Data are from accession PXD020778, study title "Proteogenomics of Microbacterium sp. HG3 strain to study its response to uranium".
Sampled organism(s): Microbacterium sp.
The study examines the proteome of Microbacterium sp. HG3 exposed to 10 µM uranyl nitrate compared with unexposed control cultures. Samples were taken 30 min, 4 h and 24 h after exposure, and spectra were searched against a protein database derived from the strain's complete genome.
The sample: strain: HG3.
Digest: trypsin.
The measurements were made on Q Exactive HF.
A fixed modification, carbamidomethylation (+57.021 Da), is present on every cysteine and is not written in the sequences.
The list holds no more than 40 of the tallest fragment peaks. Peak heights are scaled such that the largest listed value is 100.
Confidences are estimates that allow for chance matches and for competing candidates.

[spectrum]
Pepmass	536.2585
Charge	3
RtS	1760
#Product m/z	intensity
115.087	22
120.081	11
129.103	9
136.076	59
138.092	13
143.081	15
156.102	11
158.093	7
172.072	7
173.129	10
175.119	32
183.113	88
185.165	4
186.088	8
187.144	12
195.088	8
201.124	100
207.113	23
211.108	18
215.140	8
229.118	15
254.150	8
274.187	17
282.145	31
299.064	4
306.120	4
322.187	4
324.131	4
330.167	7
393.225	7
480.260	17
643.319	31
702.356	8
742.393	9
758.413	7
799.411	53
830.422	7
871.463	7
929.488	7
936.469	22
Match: EVAANGEHGVYSAFR (secure)
Elemental formula: C70H103N21O23; Calculated monoisotopic mass: 1605.7536 Da; Intensity explained: 66%; Cleavages seen: 9 of 14; Order not fixed by the main ion series: E1-V2, A3-E7
Peak assignments:
mz,ion
201.124,a2
136.076,Y immonium
799.411,y7
175.119,y1
282.145,b3-H2O
643.319,y5
115.087,int AA-CO
936.469,y8
211.108,b2-H2O
480.260,y4
229.118,b2
143.081,int AA
120.081,F immonium
742.393,y6
195.088,int HG
186.088,int AN
158.093,y1-NH3
393.225,y3
172.072,int NG
322.187,y2
306.120,int GEH-H2O
324.131,int GEH